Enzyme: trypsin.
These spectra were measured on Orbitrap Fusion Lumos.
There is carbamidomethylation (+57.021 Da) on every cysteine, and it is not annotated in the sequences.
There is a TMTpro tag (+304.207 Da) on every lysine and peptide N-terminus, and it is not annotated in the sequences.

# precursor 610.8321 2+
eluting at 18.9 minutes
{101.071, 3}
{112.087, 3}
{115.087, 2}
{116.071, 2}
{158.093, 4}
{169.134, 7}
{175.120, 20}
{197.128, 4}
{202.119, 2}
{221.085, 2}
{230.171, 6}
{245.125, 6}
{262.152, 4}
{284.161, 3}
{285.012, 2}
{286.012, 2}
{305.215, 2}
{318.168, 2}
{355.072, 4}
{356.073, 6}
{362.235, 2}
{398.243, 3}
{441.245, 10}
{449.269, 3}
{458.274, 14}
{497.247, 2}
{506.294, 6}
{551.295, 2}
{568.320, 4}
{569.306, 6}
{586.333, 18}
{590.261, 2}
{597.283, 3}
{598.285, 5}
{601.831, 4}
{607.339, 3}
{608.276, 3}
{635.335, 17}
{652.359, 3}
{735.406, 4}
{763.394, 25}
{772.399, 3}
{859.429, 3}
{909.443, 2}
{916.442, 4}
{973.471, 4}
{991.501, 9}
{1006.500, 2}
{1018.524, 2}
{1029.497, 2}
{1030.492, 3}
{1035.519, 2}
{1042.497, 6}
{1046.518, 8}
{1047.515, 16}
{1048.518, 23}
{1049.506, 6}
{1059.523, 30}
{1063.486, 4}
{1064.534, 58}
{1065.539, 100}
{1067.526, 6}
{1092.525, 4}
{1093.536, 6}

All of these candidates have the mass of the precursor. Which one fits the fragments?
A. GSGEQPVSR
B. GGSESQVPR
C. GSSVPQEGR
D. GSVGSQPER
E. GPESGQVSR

The answer is GSGEQPVSR, option A.

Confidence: 99%
Ions assigned:
Q immonium	101.07
R-NH3 immonium	112.09
y1-NH3	158.09
y1	175.12
y2-NH3	245.13
y2	262.15
int. PVS	284.16
tag ion	305.22
b1	362.24
y4-NH3	441.25
b2	449.27
y4	458.27
b3	506.29
y5-H2O	568.32
y5-NH3	569.31
y5	586.33
p-H2O 2+	601.83
a4	607.34
b4	635.34
b5	763.39
y7	772.40
y8	859.43